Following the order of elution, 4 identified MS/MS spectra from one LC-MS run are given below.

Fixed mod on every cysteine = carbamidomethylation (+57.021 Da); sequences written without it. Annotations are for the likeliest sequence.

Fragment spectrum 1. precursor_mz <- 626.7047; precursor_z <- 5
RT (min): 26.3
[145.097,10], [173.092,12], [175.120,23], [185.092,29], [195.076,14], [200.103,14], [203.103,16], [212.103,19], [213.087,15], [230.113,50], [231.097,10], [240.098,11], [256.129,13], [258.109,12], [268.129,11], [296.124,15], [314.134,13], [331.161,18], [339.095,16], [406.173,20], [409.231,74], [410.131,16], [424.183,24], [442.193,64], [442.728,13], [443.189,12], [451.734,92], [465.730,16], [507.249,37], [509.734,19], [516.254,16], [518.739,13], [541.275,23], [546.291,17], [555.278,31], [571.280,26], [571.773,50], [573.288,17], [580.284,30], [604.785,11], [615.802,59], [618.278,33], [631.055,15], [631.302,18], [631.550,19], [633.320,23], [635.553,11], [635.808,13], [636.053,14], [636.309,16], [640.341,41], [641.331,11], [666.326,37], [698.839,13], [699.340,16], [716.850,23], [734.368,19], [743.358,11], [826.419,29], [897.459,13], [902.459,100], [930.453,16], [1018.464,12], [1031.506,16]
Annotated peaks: 175.120: y1+ +R, 409.231: y3+ +PH, 546.291: y4+ +H, 633.320: y5+ +S, 734.368: y6+ +T, 902.459: y8+ +PA, 451.734: y8++, 1031.506: y9+ +E, 516.254: y9++, 580.284: y10++ +Q, 615.802: y11++ +A, 666.326: y12++ +T, 716.850: y13++ +T, 442.728: y8-H2O++, 507.249: y9-H2O++, 571.280: y10-H2O++, 571.773: y10-NH3++, 743.358: y14-H2O++, 145.097: internal TA-CO, 173.092: internal TA, 185.092: internal TT-H2O, 200.103: internal AQ, 203.103: internal TT, 212.103: internal TQ-H2O, 230.113: internal TQ, 240.098: internal QE-H2O, 258.109: internal QE, 331.161: internal TTQ
Match: [Carbamyl]-ETTQLPTTHLASTTTATTAQEPATSHPHR
Certainty: 90%
Bond coverage: 11 of 28

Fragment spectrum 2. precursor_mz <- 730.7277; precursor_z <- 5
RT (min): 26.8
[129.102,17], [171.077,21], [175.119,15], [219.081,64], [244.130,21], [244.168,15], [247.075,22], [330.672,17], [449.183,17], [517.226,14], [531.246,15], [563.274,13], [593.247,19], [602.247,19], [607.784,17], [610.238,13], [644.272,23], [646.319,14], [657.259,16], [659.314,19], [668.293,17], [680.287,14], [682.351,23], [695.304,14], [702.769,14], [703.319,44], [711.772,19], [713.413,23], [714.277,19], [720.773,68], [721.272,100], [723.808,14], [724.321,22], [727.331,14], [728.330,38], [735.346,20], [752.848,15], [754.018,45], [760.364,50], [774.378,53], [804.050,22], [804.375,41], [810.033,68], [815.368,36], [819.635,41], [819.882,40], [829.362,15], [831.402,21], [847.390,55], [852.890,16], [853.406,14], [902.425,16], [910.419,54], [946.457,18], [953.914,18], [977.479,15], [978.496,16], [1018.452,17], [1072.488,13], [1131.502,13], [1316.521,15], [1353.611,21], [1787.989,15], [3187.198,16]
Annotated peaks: 175.119: y1+ +R, 563.274: y5+, 330.672: y6++ +P, 774.378: y8+ +GG, 1018.452: y10+ +ED, 1353.611: y13+ +PHT, 531.246: y15+++ +HT, 852.890: y16++ +L, 910.419: y17++ +D, 754.018: y22+++, 810.033: y24+++ +PA, 247.075: b2+ +DM, 695.304: b13++, 723.808: b14++ +G, 668.293: y13-H2O++, 602.247: b11-H2O++, 219.081: a2+
Match: DMQPGHHETSTPAGPSQADLHTPHTEDGGPSATER via the M+1 peak
Certainty: 90%
Bond coverage: 13 of 34

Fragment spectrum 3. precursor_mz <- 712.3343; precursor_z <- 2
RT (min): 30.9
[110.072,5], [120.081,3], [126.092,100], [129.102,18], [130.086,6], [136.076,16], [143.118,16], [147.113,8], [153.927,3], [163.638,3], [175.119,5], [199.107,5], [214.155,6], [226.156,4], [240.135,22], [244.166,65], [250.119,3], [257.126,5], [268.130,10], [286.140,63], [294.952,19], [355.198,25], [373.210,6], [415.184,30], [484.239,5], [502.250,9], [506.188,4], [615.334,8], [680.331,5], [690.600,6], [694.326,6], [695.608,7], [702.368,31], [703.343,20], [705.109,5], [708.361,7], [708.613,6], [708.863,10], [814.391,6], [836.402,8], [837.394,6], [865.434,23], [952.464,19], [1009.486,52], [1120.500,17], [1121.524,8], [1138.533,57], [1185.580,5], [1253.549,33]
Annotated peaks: 147.113: y1+ +K, 244.166: y2+ +P, 373.210: y3+ +E, 502.250: y4+ +E, 615.334: y5+ +L, 702.368: y6+ +S, 865.434: y7+ +Y, 952.464: y8+ +S, 1009.486: y9+ +G, 1138.533: y10+ +E, 1253.549: y11+ +D, 286.140: b2+ +[Acetyl]-KD, 415.184: b3+ +E, 129.102: y1-H2O+, 130.086: y1-NH3+, 226.156: y2-H2O+, 355.198: y3-H2O+, 484.239: y4-H2O+, 1120.500: y10-H2O+, 268.130: b2-H2O+, 143.118: a1+, 136.076: immonium Y
Match: [Acetyl]-KDEGSYSLEEPK
Certainty: 95%
Bond coverage: 11 of 11

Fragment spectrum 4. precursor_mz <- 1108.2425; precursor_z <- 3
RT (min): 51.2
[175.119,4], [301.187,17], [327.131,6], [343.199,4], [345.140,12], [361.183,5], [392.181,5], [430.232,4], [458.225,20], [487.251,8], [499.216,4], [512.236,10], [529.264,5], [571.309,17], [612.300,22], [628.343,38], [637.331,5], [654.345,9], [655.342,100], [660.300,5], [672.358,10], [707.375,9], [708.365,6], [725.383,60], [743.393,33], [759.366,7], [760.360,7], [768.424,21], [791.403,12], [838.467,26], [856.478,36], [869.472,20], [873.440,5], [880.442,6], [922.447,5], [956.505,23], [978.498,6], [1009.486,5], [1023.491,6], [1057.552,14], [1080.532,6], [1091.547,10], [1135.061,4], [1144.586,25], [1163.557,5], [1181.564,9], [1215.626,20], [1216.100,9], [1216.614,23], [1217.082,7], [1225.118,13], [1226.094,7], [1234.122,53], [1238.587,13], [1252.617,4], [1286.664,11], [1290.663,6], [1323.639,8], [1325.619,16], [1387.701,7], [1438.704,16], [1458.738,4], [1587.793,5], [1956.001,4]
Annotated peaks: 301.187: y3+ +GPK, 430.232: y4+ +E, 487.251: y5+ +G, 655.342: y7+ +PA, 768.424: y8+ +L, 869.472: y9+ +T, 956.505: y10+ +S, 1057.552: y11+ +T, 1144.586: y12+ +S, 1215.626: y13+ +A, 1286.664: y14+ +A, 1387.701: y15+ +T, 1458.738: y16+ +A, 1587.793: y17+ +E, 1956.001: y21+, 978.498: y21++, 1091.547: y23++ +PE, 1135.061: y24++ +S, 1234.122: y26++ +PT, 1290.663: y27++ +I, 345.140: b3+ +DTQ, 458.225: b4+ +L, 571.309: b5+ +L, 672.358: b6+ +T, 743.393: b7+ +A, 856.478: b8+ +I, 637.331: y7-H2O+, 1225.118: y26-H2O++, 327.131: b3-H2O+, 654.345: b6-H2O+, 725.383: b7-H2O+, 838.467: b8-H2O+, 343.199: internal TQL, 512.236: internal PTSPE
Match: DTQLLTAIPTSPEPTGLEATAASTSTLPAGEGPK
Certainty: 99%
Bond coverage: 23 of 33

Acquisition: Species of origin: Homo sapiens. Digestion enzyme: trypsin. Fragmentation by HCD.